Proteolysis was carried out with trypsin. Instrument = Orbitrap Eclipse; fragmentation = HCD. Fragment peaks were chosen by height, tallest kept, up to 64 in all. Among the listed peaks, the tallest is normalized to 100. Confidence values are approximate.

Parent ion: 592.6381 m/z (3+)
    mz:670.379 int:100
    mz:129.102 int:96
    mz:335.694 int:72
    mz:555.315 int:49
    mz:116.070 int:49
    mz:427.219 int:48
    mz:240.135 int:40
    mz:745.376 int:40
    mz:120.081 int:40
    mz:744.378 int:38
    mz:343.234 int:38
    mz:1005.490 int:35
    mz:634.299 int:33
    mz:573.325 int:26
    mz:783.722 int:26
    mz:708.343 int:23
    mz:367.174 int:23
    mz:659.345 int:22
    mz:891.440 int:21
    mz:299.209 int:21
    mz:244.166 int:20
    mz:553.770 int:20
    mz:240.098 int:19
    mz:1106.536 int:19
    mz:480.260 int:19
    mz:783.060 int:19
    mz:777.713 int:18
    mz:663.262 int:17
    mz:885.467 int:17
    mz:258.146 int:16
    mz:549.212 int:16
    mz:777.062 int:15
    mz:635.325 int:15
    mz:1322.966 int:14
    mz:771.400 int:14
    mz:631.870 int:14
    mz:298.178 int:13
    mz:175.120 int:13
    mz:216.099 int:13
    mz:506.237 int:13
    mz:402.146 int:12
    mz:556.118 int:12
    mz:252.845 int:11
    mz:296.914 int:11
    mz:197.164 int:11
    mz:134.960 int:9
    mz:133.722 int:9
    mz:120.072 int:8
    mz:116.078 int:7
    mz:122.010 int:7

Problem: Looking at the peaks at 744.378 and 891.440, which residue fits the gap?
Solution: Difference 147.062, in line with phenylalanine (F) (residue mass 147.068).

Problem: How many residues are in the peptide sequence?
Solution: Residue count: 16.

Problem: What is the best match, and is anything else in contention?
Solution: KTLPSGC(cam)FNTPSIEKP (prob. 99%)

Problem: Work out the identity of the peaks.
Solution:
116.070 y1
120.081 imm F
216.099 internal NT
240.135 internal EK-H2O
244.166 y2
258.146 internal EK
298.178 internal LPS
335.694 y6++
343.234 b3
402.146 internal PSGC(cam)
427.219 internal PSIE
549.212 internal PSGC(cam)F
553.770 b10++
555.315 y5-H2O
573.325 y5
663.262 internal PSGC(cam)FN
670.379 y6
708.343 y13-H2O++
744.378 b7
885.467 y8
891.440 b8
1005.490 b9
1106.536 b10

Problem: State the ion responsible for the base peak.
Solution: Ion: y6. m/z: 670.379. Corresponds to the last 6 residues (PSIEKP), charge 1+.

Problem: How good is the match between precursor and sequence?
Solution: Calculated m/z: 592.6381; error: +0.1 ppm.